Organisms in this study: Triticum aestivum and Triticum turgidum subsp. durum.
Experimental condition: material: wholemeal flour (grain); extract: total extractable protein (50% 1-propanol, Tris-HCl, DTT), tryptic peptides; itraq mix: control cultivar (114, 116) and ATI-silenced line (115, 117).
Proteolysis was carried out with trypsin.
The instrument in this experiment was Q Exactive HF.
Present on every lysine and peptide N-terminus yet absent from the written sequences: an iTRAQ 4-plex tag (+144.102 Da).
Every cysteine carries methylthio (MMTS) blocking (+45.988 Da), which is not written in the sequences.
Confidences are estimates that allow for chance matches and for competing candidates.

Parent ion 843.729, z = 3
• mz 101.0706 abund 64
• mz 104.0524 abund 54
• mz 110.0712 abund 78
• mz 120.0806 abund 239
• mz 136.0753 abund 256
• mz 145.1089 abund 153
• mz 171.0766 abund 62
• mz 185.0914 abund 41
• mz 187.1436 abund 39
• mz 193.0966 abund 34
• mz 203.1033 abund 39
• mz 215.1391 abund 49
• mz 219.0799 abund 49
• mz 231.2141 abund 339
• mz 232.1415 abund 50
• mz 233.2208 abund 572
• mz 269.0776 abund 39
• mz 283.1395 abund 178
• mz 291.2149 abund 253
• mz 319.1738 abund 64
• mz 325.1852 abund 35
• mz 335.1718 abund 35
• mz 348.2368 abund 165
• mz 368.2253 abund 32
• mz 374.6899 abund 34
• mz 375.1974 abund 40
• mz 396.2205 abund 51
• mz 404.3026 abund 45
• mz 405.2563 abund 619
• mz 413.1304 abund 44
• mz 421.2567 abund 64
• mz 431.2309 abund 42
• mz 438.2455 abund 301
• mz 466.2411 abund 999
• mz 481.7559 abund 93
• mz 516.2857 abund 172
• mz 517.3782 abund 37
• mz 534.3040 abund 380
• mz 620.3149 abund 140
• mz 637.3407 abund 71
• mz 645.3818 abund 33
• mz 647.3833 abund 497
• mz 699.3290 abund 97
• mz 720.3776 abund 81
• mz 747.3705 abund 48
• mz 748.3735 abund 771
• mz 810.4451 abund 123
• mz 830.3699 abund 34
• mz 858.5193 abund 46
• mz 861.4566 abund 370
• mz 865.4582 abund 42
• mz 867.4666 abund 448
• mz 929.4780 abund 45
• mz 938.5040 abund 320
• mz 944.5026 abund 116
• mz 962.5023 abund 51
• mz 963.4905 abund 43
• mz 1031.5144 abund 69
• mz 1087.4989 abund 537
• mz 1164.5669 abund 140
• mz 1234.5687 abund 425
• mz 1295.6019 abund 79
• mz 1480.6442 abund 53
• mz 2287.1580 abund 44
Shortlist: {"SAYPGQITSN(+0.98)MFCAGYLEGGK": "confident"}
Mods: deamidation on N10 | Chemical formula: C105[13C]6H169N25[15N]2O34S3 | Calculated mass: 2528.1629 Da | Explained intensity: 77% | Bonds covered: 18 of 20 | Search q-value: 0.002 | Measured neutral mass: 2528.165 Da | Order not fixed by the main ion series: A2-Y3, P4-G5
Matched peaks:
m/z 101.0706: imm Q
m/z 104.0524: imm M
m/z 120.0806: imm F
m/z 136.0753: imm Y
m/z 145.1089: intact tag
m/z 187.1436: int. IT-28
m/z 215.1391: int. IT
m/z 232.1415: b1
m/z 283.1395: int. PGQ
m/z 291.2149: y1
m/z 348.2368: y2
m/z 396.2205: int. PGQI
m/z 405.2563: y3
m/z 438.2455: a3
m/z 466.2411: b3
m/z 516.2857: y4-18
m/z 534.3040: y4
m/z 620.3149: b5
m/z 647.3833: y5
m/z 720.3776: a6
m/z 748.3735: b6
m/z 810.4451: y6
m/z 861.4566: b7
m/z 867.4666: y7
m/z 938.5040: y8
m/z 944.5026: b8-18
m/z 962.5023: b8
m/z 1087.4989: y9
m/z 1164.5669: b10
m/z 1234.5687: y10
m/z 1295.6019: b11
m/z 1480.6442: y12